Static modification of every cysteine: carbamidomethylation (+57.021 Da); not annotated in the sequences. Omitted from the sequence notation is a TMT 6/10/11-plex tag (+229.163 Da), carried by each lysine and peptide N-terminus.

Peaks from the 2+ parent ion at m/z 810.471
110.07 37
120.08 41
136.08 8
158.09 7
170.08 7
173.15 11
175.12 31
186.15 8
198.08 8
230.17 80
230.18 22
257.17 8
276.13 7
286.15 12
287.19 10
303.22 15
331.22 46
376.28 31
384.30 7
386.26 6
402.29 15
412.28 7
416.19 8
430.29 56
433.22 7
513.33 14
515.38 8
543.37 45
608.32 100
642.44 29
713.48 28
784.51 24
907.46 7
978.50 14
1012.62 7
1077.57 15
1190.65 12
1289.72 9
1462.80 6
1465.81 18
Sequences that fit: {"TVIVAALDGTFQR": "99%"}
Mods: only the fixed ones
Formula: C70[13C]4H123N18[15N]O21
Calculated monoisotopic mass: 1618.9245 Da
Backbone bonds with an ion: 8 of 12
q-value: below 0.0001
Source protein: Thymidine kinase, cytosolic (TK1, P04183)
Neutral mass: 1618.927 Da
Order taken from the database: L7-D8, G9-Q12
Fragment ions:
y(5): 608.32
whole tag: 230.17
b(2): 430.29
b(1): 331.22
b(3): 543.37
imm F: 120.08
y(1): 175.12
b(4): 642.44
b(5): 713.48
b(6): 784.51
a(2): 402.29
y(10): 1077.57
a(1): 303.22
y(9): 978.50
y(11): 1190.65
y(2)-NH3: 286.15
y(12): 1289.72
a(3): 515.38
b(2)-H2O: 412.28
y(3)-NH3: 433.22
internal-FQ: 276.13
b(8): 1012.62
y(8): 907.46
y(1)-NH3: 158.09

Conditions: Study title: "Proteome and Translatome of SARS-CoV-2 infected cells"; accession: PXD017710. Species of origin: Homo sapiens. The sample: run type: fraction series; material: cells; fraction: 7. Enzyme: trypsin. Spectra from Q Exactive HF, fragmentation method HCD.